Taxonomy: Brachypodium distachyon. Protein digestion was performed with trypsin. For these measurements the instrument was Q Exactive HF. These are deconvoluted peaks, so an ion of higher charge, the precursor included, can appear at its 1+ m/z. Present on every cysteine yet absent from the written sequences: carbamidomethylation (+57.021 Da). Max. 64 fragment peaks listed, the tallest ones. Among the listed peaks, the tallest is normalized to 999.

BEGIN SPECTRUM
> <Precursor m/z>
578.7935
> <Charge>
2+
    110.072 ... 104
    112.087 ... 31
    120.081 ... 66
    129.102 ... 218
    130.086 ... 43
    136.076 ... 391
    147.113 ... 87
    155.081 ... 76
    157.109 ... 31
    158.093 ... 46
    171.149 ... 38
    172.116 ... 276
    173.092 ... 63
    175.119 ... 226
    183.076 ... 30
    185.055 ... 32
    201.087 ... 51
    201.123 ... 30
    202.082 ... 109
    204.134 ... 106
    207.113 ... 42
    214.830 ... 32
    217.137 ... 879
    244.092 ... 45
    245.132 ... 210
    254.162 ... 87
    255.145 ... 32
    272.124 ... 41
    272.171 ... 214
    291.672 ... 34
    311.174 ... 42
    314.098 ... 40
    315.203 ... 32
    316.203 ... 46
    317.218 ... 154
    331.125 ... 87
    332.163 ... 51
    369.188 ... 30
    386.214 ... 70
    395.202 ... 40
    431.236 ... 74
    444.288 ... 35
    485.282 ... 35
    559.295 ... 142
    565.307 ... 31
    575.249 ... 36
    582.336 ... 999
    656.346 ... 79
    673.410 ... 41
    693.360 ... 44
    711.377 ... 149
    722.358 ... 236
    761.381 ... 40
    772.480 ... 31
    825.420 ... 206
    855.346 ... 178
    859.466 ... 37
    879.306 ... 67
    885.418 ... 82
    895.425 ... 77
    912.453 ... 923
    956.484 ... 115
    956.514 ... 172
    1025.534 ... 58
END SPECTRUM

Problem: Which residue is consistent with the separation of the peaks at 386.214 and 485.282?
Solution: Observed difference: 99.068. Matching residue: valine (V). Residue mass: 99.068.

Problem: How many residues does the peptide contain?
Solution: 10 residues long.

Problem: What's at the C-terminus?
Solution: Arginine, symbol R.

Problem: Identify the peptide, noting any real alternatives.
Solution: MLSNEPVNPR
Estimated probability: 99%

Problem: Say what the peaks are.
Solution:
* 112.087 = R-NH3 immonium
* 157.109 = y1-H2O+
* 158.093 = y1-NH3+
* 175.119 = y1+
* 201.123 = LS internal
* 202.082 = SN internal
* 217.137 = a2+
* 244.092 = NE internal
* 245.132 = b2+
* 254.162 = y2-H2O+
* 255.145 = y2-NH3+
* 272.171 = y2+
* 291.672 = y5++
* 331.125 = SNE internal
* 332.163 = b3+
* 369.188 = y3-NH3+
* 386.214 = y3+
* 485.282 = y4+
* 565.307 = y5-NH3+
* 575.249 = b5+
* 582.336 = y5+
* 711.377 = y6+
* 825.420 = y7+
* 885.418 = b8+
* 895.425 = y8-NH3+
* 912.453 = y8+
* 1025.534 = y9+

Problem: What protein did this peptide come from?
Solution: Phospholipase D (LOC100826235, I1HCG5), residues 69 to 78.

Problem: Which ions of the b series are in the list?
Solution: b2, b3, b5 and b8.

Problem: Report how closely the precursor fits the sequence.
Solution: Calculation gives m/z 578.7926, hence an error of +1.6 ppm.